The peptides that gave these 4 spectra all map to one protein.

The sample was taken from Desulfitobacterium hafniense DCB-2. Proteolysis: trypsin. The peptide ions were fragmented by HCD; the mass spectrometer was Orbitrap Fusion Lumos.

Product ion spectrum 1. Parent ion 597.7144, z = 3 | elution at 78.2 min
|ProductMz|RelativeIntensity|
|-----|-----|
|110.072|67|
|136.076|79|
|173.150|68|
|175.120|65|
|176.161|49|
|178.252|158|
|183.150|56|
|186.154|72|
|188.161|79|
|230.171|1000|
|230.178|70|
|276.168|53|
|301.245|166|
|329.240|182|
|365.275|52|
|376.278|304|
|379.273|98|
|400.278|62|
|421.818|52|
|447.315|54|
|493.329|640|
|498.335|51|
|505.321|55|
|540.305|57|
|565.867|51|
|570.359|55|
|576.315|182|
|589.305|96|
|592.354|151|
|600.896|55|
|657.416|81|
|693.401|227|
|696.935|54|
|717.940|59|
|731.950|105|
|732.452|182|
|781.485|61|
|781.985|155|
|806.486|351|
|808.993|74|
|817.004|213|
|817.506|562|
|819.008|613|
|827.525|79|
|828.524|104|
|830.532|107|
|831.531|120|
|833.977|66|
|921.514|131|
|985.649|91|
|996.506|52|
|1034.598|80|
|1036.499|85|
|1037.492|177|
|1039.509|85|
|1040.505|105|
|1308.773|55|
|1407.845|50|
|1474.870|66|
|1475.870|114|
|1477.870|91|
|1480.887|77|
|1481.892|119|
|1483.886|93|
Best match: [TMT6plex]-VAK[TMT6plex]IDITSEK[TMT6plex] - 99%
Assignments: cleaved tag at 230.171, a1 at 301.245, b1 at 329.240, y1 at 376.278, b3^2 at 379.273, b2 at 400.278, b5^2 at 493.329, y2 at 505.321, y3 at 592.354, int AK[TMT6plex]ID at 657.416, y4 at 693.401, y9^2 at 731.950, y9^2 isotope at 732.452, y5 at 806.486, y6 at 921.514, b5 at 985.649, y7 at 1034.598

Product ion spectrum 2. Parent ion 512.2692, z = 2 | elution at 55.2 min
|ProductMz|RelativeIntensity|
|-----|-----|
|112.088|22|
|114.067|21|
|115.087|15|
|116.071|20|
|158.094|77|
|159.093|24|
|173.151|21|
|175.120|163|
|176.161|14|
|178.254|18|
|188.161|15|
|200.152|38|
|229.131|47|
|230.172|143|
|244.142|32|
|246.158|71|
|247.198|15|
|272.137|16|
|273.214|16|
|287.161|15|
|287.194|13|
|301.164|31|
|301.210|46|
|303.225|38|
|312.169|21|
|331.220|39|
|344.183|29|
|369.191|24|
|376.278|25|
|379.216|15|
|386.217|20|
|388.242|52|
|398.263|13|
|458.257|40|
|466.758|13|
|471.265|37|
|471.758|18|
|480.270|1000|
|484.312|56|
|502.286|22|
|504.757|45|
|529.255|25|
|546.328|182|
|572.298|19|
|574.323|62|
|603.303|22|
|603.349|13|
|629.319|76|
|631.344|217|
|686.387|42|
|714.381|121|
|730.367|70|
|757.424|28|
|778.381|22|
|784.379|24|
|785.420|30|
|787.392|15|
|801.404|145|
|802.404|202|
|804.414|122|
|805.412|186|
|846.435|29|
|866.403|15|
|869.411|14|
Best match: [TMT6plex]-TGWGM[Oxidation]AR - 99%
Assignments: imm(R-NH3) at 112.088, y1-NH3 at 158.094, imm(W) at 159.093, y1 at 175.120, y2-NH3 at 229.131, cleaved tag at 230.172, y2 at 246.158, a1 at 303.225, b1 at 331.220, y4-CH4SO at 386.217, b2 at 388.242, precursor-CH4SO^2 at 480.270, a3 at 546.328, y5-CH4SO at 572.298, b3 at 574.323, a4 at 603.349, y6-CH4SO at 629.319, b4 at 631.344, b5-CH4SO at 714.381, b5 at 778.381, b6-CH4SO at 785.420

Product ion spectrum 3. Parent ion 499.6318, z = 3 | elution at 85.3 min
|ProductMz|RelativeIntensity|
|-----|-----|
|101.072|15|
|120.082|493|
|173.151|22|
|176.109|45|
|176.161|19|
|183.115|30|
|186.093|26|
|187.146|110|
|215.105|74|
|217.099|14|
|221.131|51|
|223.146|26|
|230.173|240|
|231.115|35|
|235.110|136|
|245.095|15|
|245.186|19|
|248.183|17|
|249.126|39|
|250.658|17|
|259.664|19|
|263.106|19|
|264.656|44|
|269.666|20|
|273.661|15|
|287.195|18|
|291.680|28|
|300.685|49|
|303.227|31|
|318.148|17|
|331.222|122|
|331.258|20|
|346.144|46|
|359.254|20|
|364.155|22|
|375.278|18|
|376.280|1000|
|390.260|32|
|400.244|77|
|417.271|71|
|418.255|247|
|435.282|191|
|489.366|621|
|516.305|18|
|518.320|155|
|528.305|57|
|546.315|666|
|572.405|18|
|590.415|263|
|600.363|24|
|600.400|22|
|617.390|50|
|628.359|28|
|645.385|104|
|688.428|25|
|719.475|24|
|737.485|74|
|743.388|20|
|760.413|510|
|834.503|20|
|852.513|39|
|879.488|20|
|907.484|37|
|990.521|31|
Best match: [TMT6plex]-TSQVDFTLK[TMT6plex] - 99%
Assignments: imm(Q) at 101.072, imm(F) at 120.082, int VD at 215.105, int FT-CO at 221.131, cleaved tag at 230.173, int FT-H2O at 231.115, int DF-CO at 235.110, y2^2 at 245.186, int FT at 249.126, int DF at 263.106, y3-NH3^2 at 287.195, a1 at 303.227, b1 at 331.222, int DFT-H2O at 346.144, y1-NH3 at 359.254, int DFT at 364.155, y1 at 376.280, a2 at 390.260, b2-H2O at 400.244, b2 at 418.255, y2 at 489.366, a3 at 518.320, b3-H2O at 528.305, b3 at 546.315, y3-H2O at 572.405, y3 at 590.415, a4 at 617.390, b4-NH3 at 628.359, b4 at 645.385, y4-H2O at 719.475, y4 at 737.485, b5-NH3 at 743.388, b5 at 760.413, y5-H2O at 834.503, y5 at 852.513, a6 at 879.488, b6 at 907.484, b7-H2O at 990.521

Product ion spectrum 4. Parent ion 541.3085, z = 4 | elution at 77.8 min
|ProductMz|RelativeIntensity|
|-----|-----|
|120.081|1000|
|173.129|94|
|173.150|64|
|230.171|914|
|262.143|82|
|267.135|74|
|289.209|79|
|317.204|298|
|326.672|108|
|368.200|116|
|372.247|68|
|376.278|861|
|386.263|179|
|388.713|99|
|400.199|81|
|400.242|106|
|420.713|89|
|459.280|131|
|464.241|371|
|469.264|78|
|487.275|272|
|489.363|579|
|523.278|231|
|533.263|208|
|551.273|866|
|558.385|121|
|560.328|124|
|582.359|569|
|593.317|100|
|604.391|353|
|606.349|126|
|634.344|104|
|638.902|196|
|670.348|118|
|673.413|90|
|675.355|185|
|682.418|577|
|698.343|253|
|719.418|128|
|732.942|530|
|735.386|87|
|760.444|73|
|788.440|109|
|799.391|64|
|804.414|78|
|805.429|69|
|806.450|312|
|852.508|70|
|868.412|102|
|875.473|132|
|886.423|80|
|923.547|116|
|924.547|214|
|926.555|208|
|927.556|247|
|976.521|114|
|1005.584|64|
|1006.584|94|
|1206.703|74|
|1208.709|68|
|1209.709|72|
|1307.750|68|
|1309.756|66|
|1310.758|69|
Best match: [TMT6plex]-SM[Oxidation]SFTSIK[TMT6plex]SDDIK[TMT6plex] - 99%
Assignments: imm(F) at 120.081, cleaved tag at 230.171, a1 at 289.209, b1 at 317.204, y1 at 376.278, b2-CH4SO at 400.242, b2 at 464.241, b3-CH4SO at 487.275, y2 at 489.363, a3 at 523.278, b3-H2O at 533.263, b3 at 551.273, int SIK[TMT6plex] at 558.385, int K[TMT6plex]SD at 560.328, y6^2 at 582.359, y3 at 604.391, b4-CH4SO at 634.344, y7^2 at 638.902, a4 at 670.348, y8-H2O^2 at 673.413, int K[TMT6plex]SDD at 675.355, y8^2 at 682.418, b4 at 698.343, y4 at 719.418, y9^2 at 732.942, y5-H2O at 788.440, b5 at 799.391, y5 at 806.450, b6-H2O at 868.412, b6 at 886.423

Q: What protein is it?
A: Putative cell wall binding repeat 2-containing protein (Dhaf_4483, B8FWI6).

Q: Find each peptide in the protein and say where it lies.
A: VAKIDITSEK (397-406), TSQVDFTLK (613-621), SMSFTSIKSDDIK (873-885), TGWGMAR (1078-1084).

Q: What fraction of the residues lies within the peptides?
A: Together they cover 39 out of 1135 residues (3%).